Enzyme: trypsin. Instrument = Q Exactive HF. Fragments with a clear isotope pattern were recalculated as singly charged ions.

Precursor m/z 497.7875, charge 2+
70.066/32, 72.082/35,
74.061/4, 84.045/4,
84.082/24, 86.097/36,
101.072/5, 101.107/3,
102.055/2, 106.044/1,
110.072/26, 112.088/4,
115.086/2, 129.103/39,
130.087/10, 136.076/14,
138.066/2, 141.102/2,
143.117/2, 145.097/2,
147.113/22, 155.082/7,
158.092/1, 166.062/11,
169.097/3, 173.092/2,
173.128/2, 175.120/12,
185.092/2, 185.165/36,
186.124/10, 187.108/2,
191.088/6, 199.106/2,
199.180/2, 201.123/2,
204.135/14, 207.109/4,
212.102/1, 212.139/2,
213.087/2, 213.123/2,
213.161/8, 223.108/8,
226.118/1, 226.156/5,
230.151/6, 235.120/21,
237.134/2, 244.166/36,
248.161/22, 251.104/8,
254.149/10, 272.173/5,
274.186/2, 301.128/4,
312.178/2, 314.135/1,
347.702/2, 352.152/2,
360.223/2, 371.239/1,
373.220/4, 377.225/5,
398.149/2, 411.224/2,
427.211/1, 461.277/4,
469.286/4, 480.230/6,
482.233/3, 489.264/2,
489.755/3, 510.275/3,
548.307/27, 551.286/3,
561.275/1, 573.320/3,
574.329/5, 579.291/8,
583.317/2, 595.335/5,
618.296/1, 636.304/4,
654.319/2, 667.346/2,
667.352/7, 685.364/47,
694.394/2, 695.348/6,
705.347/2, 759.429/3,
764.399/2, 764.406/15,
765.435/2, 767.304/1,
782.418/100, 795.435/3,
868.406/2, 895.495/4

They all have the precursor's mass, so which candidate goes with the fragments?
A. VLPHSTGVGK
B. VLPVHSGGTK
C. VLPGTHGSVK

Final answer: A, VLPHSTGVGK.

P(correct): 99%
Explained peaks: y1+ = 147.11, y2+ = 204.14, y4+ = 360.22, y5+ = 461.28, y6+ = 548.31, y7+ = 685.36, y8+ = 782.42, y9+ = 895.50, b2+ = 213.16, y1-H2O+ = 129.10, y1-NH3+ = 130.09, y2-H2O+ = 186.12, y2-NH3+ = 187.11, y7-H2O+ = 667.35, y8-H2O+ = 764.41, a2+ = 185.17, PH internal = 235.12, PHSTGV internal = 579.29, imm(P) = 70.07, imm(V) = 72.08, imm(T) = 74.06, imm(K-NH3) = 84.08, imm(L/I) = 86.10, imm(K) = 101.11, imm(H) = 110.07